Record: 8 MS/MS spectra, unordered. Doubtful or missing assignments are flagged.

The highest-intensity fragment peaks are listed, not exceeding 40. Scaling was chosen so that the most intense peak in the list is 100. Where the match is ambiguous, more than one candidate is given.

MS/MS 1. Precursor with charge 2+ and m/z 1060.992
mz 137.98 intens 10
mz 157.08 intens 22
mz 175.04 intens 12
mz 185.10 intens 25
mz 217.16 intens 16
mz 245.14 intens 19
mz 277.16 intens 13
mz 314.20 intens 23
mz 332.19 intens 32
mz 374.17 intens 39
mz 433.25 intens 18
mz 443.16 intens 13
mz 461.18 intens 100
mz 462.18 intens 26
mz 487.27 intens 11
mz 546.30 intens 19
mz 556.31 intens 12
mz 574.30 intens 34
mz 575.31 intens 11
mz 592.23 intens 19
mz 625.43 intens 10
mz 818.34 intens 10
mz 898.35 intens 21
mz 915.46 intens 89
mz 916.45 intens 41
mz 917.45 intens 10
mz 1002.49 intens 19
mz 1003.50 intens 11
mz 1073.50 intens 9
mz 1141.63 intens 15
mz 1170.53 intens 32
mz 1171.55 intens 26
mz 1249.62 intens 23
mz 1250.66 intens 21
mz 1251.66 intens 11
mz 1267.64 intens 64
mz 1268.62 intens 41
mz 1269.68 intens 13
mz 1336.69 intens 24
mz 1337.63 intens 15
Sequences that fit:
#1 SPFEIIS[+79.9663]PPASPPEMTGQR: very high, 98%
Mods: phosphorylation on S7; Bond coverage: 11 of 18
Peaks accounted for:
mz 137.98 intens 10 <n/a>
mz 157.08 intens 22 <a2 or y1-H2O>
mz 175.04 intens 12 <y1>
mz 185.10 intens 25 <b2>
mz 217.16 intens 16 <n/a>
mz 245.14 intens 19 <n/a>
mz 277.16 intens 13 <n/a>
mz 314.20 intens 23 <b3-H2O>
mz 332.19 intens 32 <b3>
mz 374.17 intens 39 <n/a>
mz 433.25 intens 18 <a4>
mz 443.16 intens 13 <b4-H2O>
mz 461.18 intens 100 <b4 or y4>
mz 462.18 intens 26 <n/a>
mz 487.27 intens 11 <n/a>
mz 546.30 intens 19 <a5>
mz 556.31 intens 12 <b5-H2O>
mz 574.30 intens 34 <b5>
mz 575.31 intens 11 <n/a>
mz 592.23 intens 19 <y5>
mz 625.43 intens 10 <y12-H2O 2+>
mz 818.34 intens 10 <y7>
mz 898.35 intens 21 <y8-NH3>
mz 915.46 intens 89 <y8>
mz 916.45 intens 41 <y8 13C>
mz 917.45 intens 10 <n/a>
mz 1002.49 intens 19 <y9>
mz 1003.50 intens 11 <y9 13C>
mz 1073.50 intens 9 <y10>
mz 1141.63 intens 15 <n/a>
mz 1170.53 intens 32 <y11>
mz 1171.55 intens 26 <y11 13C>
mz 1249.62 intens 23 <y12-H2O>
mz 1250.66 intens 21 <y12-H2O 13C>
mz 1251.66 intens 11 <n/a>
mz 1267.64 intens 64 <y12>
mz 1268.62 intens 41 <y12 13C>
mz 1269.68 intens 13 <n/a>
mz 1336.69 intens 24 <y13-H3PO4>
mz 1337.63 intens 15 <y13-H3PO4 13C>

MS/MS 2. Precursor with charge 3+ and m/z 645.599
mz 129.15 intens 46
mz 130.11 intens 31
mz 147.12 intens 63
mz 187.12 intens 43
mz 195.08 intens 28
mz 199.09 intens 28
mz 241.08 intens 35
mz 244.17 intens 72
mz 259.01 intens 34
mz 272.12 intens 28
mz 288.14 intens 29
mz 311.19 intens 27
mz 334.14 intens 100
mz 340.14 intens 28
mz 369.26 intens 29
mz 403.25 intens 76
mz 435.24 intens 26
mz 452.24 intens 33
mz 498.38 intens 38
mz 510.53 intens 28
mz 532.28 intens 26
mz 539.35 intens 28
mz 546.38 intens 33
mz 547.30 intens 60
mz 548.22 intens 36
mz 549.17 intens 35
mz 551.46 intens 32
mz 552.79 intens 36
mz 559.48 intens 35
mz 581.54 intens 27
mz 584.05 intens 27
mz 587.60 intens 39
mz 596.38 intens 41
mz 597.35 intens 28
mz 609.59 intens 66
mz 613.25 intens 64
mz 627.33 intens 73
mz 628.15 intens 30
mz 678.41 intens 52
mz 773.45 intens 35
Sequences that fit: unknown

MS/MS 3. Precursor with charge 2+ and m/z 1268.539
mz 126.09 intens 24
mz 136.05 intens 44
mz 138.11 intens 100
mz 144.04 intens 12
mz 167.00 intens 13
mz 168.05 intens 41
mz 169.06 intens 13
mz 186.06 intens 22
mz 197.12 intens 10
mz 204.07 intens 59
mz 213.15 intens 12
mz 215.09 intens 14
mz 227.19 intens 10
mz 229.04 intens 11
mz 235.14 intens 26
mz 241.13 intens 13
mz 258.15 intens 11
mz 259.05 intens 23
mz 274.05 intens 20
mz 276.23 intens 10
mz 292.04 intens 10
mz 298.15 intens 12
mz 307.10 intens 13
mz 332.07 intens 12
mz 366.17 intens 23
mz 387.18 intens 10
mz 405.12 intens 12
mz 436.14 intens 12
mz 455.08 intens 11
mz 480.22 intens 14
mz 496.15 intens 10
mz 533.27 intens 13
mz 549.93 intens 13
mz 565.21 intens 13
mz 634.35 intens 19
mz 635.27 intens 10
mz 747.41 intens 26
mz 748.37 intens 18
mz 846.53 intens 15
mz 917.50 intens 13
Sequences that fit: none found

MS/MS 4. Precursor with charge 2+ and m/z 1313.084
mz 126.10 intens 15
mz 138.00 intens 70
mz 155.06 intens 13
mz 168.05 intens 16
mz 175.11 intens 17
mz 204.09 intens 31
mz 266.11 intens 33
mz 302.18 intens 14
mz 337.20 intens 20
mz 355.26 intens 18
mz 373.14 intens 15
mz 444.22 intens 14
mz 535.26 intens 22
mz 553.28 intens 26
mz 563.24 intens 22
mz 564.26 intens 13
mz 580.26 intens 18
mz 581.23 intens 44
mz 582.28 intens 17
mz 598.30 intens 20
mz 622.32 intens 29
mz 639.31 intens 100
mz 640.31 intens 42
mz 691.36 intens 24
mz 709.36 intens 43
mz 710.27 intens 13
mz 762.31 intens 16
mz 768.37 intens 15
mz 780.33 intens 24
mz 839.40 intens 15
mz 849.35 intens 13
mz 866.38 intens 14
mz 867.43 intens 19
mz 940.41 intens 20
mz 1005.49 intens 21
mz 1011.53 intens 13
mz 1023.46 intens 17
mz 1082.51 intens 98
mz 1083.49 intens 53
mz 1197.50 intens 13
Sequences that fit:
#1 ETAAAHQASSS[+79.9663]PPIDAATAEPYGFR: low, 50%
#2 ETAAAHQASS[+79.9663]SPPIDAATAEPYGFR: low, 40%
#3 ETAAAHQAS[+79.9663]SSPPIDAATAEPYGFR: very low, 10%
Same sequence; the site is what is uncertain.
Peaks accounted for (best match):
mz 126.10 intens 15 <n/a>
mz 138.00 intens 70 <n/a>
mz 155.06 intens 13 <n/a>
mz 168.05 intens 16 <n/a>
mz 175.11 intens 17 <y1>
mz 204.09 intens 31 <n/a>
mz 266.11 intens 33 <n/a>
mz 302.18 intens 14 <b3>
mz 337.20 intens 20 <n/a>
mz 355.26 intens 18 <n/a>
mz 373.14 intens 15 <b4>
mz 444.22 intens 14 <b5>
mz 535.26 intens 22 <n/a>
mz 553.28 intens 26 <a6>
mz 563.24 intens 22 <b6-H2O>
mz 564.26 intens 13 <n/a>
mz 580.26 intens 18 <n/a>
mz 581.23 intens 44 <b6>
mz 582.28 intens 17 <b6 13C>
mz 598.30 intens 20 <n/a>
mz 622.32 intens 29 <y5-NH3>
mz 639.31 intens 100 <y5>
mz 640.31 intens 42 <y5 13C>
mz 691.36 intens 24 <b7-H2O>
mz 709.36 intens 43 <b7>
mz 710.27 intens 13 <b7 13C>
mz 762.31 intens 16 <b8-H2O>
mz 768.37 intens 15 <y6>
mz 780.33 intens 24 <b8>
mz 839.40 intens 15 <y7>
mz 849.35 intens 13 <b9-H2O>
mz 866.38 intens 14 <n/a>
mz 867.43 intens 19 <b9>
mz 940.41 intens 20 <y8>
mz 1005.49 intens 21 <n/a>
mz 1011.53 intens 13 <y9>
mz 1023.46 intens 17 <b11-H3PO4>
mz 1082.51 intens 98 <y10>
mz 1083.49 intens 53 <y10 13C>
mz 1197.50 intens 13 <y11>

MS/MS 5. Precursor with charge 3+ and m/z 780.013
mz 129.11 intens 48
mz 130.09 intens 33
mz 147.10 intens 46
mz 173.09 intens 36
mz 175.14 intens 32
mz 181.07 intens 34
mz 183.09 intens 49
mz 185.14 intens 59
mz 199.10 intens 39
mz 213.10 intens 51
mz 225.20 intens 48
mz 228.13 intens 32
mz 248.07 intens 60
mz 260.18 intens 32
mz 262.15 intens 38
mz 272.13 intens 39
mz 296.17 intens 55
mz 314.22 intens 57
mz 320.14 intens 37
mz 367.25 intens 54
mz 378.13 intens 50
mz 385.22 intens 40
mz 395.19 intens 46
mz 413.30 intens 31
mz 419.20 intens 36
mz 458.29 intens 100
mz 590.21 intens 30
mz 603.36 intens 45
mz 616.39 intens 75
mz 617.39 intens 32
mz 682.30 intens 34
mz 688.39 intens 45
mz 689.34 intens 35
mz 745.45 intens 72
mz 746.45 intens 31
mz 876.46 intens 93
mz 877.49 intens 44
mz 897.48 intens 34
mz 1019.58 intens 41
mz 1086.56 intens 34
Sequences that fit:
#1 LNDSDHQSSTS[+79.9663]PLMEGTPTIK: low, 60%
#2 LNDSDHQSS[+79.9663]TSPLMEGTPTIK: very low, 20%
#3 LNDSDHQSST[+79.9663]SPLMEGTPTIK: very low, 10%
#4 LNDSDHQS[+79.9663]STSPLMEGTPTIK: very low, 10%
Same sequence; the site is what is uncertain.
Peaks accounted for (best match):
mz 129.11 intens 48 <y1-H2O>
mz 130.09 intens 33 <n/a>
mz 147.10 intens 46 <y1>
mz 173.09 intens 36 <n/a>
mz 175.14 intens 32 <n/a>
mz 181.07 intens 34 <n/a>
mz 183.09 intens 49 <n/a>
mz 185.14 intens 59 <n/a>
mz 199.10 intens 39 <n/a>
mz 213.10 intens 51 <n/a>
mz 225.20 intens 48 <n/a>
mz 228.13 intens 32 <b2>
mz 248.07 intens 60 <n/a>
mz 260.18 intens 32 <y2>
mz 262.15 intens 38 <n/a>
mz 272.13 intens 39 <n/a>
mz 296.17 intens 55 <n/a>
mz 314.22 intens 57 <n/a>
mz 320.14 intens 37 <n/a>
mz 367.25 intens 54 <n/a>
mz 378.13 intens 50 <n/a>
mz 385.22 intens 40 <n/a>
mz 395.19 intens 46 <n/a>
mz 413.30 intens 31 <n/a>
mz 419.20 intens 36 <n/a>
mz 458.29 intens 100 <y4>
mz 590.21 intens 30 <n/a>
mz 603.36 intens 45 <n/a>
mz 616.39 intens 75 <y6>
mz 617.39 intens 32 <y6 13C>
mz 682.30 intens 34 <b6>
mz 688.39 intens 45 <n/a>
mz 689.34 intens 35 <n/a>
mz 745.45 intens 72 <y7>
mz 746.45 intens 31 <y7 13C>
mz 876.46 intens 93 <y8>
mz 877.49 intens 44 <y8 13C>
mz 897.48 intens 34 <y16 2+ or b8>
mz 1019.58 intens 41 <n/a>
mz 1086.56 intens 34 <y10>

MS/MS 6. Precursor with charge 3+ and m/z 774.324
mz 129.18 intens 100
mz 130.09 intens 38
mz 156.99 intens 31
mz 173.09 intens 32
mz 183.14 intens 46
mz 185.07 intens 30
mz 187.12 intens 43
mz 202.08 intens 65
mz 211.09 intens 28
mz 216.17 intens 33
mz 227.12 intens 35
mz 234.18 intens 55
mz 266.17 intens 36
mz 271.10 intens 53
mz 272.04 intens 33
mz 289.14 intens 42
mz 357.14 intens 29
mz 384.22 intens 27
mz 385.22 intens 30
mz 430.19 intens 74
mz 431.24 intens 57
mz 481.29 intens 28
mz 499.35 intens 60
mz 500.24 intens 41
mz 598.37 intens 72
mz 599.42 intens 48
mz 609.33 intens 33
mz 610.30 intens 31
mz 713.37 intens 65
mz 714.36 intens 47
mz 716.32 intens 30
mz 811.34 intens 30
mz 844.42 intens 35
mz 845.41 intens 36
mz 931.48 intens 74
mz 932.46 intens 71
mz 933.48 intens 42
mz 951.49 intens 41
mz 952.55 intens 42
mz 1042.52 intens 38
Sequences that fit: unknown

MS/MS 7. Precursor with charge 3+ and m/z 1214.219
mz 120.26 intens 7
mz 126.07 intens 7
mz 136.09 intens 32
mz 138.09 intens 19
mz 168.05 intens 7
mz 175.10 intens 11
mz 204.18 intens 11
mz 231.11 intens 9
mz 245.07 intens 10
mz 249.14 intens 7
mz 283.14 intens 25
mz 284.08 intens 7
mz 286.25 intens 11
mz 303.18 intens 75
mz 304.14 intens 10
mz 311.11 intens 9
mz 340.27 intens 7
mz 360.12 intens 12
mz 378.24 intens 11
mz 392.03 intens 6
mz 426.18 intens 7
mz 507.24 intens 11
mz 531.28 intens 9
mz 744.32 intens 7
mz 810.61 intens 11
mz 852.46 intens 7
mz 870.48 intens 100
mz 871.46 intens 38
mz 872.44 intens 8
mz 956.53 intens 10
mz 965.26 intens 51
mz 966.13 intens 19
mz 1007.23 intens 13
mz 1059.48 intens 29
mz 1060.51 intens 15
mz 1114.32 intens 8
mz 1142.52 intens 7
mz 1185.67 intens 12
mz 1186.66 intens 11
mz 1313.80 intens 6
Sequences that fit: unassigned

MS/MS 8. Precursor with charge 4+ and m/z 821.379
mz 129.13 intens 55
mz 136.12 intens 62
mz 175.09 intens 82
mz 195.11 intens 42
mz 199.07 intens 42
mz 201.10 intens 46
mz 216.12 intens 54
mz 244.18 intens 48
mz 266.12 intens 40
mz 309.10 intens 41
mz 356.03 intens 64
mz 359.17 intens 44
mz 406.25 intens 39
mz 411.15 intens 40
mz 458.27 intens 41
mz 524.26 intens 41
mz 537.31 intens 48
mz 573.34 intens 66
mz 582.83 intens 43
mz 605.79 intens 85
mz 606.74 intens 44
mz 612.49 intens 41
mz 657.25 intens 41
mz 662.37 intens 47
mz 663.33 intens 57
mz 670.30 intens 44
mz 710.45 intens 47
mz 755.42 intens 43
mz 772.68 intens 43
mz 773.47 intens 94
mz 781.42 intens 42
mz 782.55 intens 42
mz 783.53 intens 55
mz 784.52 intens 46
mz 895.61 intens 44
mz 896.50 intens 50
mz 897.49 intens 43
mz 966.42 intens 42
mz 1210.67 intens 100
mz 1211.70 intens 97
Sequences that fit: unknown

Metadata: Sample source (organism): Mus musculus. The measurements were made on Orbitrap Fusion Lumos. The fragment scans are low resolution (about ±0.5 m/z).